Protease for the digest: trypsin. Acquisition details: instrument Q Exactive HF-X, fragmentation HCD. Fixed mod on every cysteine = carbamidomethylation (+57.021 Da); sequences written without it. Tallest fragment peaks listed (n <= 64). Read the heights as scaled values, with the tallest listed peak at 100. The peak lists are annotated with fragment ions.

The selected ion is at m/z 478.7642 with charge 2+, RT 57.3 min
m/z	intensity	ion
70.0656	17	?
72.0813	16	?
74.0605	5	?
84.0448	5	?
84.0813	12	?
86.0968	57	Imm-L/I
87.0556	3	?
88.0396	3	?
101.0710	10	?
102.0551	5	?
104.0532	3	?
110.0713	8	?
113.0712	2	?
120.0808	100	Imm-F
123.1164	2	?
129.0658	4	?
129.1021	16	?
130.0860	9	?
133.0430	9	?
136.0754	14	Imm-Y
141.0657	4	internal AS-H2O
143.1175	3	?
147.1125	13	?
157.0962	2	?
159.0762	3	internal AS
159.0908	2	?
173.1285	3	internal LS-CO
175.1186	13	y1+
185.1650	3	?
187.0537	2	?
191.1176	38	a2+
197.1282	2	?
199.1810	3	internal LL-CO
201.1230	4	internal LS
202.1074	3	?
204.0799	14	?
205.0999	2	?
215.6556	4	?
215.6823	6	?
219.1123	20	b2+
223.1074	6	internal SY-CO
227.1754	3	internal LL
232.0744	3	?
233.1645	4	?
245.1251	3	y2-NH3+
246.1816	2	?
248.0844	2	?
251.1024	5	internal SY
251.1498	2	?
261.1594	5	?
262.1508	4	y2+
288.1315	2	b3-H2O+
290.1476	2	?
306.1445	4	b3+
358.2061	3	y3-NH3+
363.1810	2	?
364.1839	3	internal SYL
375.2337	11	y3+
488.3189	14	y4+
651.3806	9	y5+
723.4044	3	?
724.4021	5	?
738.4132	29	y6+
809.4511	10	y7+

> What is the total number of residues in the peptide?
Number of residues: 8.

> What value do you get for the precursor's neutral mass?
The neutral mass is 955.514 Da, from (m/z − 1.00728) × 2.

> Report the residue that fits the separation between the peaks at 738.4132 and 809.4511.
The spacing comes out at 71.0379. That corresponds to alanine (A), residue mass 71.0371.

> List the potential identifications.
#1 FASYLLSR: 99%

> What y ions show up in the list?
y1, y2, y3, y4, y5, y6 and y7.

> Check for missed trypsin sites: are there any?
No.

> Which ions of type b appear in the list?
b2 and b3.